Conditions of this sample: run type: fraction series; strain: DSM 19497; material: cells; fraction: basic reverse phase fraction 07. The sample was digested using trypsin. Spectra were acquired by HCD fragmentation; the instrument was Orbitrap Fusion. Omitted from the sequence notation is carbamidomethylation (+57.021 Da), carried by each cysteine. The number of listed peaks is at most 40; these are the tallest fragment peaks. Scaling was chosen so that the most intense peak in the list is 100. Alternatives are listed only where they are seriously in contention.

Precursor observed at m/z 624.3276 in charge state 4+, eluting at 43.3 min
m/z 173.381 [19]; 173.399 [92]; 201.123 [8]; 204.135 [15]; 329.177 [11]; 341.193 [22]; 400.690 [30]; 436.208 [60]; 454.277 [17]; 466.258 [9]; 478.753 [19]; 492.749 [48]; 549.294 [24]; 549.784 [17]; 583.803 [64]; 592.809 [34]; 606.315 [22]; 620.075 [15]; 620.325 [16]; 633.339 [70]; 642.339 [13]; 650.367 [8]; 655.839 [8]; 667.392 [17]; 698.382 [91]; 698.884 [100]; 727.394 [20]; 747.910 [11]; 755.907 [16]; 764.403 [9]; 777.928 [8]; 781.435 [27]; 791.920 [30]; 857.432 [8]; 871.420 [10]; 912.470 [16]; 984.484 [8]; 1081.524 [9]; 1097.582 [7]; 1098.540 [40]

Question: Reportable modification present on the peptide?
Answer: No, there is none to report.

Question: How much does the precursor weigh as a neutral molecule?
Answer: 2493.281 Da, calculated as (m/z − 1.00728) × 4.

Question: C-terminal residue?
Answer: Lysine [K].

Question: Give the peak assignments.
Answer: {"y(2)": 204.135, "y(3)": 341.193, "y(4)": 454.277, "y(6)": 667.392, "y(7)": 781.435, "y(8)": 912.470, "y(10)": 1098.540, "y(11)^2": 606.315, "y(12)^2": 655.839, "y(14)^2": 755.907, "b(6)^2": 400.690, "b(7)": 871.420, "b(7)^2": 436.208, "b(8)": 984.484, "b(8)^2": 492.749, "b(9)": 1097.582, "b(9)^2": 549.294, "b(10)^2": 592.809, "b(11)^2": 642.339, "b(12)^2": 698.884, "b(12)^3": 466.258, "b(13)^2": 727.394, "b(14)^2": 791.920, "b(15)^2": 857.432, "b(20)^3": 764.403, "y(6)-17": 650.367, "y(10)-17": 1081.524, "b(10)-18^2": 583.803, "b(11)-18^2": 633.339, "prec-17^4": 620.075, "IS internal": 201.123, "prec-17^4 M+1": 620.325}

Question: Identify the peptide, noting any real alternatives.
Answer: IRDYHDAIISVLGEMNNVIHGK
Probability: 0.99
Competing matches: none